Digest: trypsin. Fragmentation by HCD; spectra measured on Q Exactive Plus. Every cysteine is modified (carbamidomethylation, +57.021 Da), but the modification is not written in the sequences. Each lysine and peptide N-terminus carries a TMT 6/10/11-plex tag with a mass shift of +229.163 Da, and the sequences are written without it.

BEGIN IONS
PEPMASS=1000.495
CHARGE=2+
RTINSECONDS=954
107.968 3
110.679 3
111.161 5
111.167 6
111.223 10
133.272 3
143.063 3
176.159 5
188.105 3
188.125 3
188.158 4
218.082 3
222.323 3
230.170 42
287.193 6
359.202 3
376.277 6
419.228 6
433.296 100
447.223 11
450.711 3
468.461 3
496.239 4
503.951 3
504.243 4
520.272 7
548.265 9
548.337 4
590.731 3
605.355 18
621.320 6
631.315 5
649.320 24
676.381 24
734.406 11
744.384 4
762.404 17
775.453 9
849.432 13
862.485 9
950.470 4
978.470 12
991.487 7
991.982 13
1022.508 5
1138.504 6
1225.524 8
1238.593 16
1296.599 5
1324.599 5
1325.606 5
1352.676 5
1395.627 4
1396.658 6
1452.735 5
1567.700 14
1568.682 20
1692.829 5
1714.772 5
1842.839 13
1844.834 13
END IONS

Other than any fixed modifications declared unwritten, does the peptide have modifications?
No modification to report.

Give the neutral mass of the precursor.
It comes to 1998.975 Da, via (m/z − 1.00728) × 2.

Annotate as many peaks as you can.
| m/z | ion |
|---|---|
| 230.170 | tag ion |
| 287.193 | b1 |
| 376.277 | y1 |
| 419.228 | a2 |
| 433.296 | y2 |
| 447.223 | b2 |
| 520.272 | a3 |
| 548.265 | b3 |
| 605.355 | y4 |
| 621.320 | a4 |
| 631.315 | b4-H2O |
| 649.320 | b4 |
| 676.381 | y5 |
| 734.406 | a5 |
| 744.384 | b5-H2O |
| 762.404 | b5 |
| 775.453 | y6 |
| 849.432 | b6 |
| 862.485 | y7 |
| 978.470 | b7 |
| 991.487 | precursor-H2O^2 |
| 991.982 | precursor-NH3^2 |
| 1022.508 | y8 |
| 1138.504 | b8 |
| 1225.524 | b9 |
| 1238.593 | y10 |
| 1324.599 | b10 |
| 1325.606 | b10 isotope |
| 1395.627 | b11 |
| 1452.735 | y12 |
| 1567.700 | b13 |

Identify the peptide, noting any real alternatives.
GCTTISECSVAGDGK
Match probability: 99%

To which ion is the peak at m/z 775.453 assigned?
The signal at m/z 775.453 corresponds to y6, namely the last 6 residues (VAGDGK), charge 1+.

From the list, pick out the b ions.
b1, b2, b3, b4, b5, b6, b7, b8, b9, b10, b11 and b13.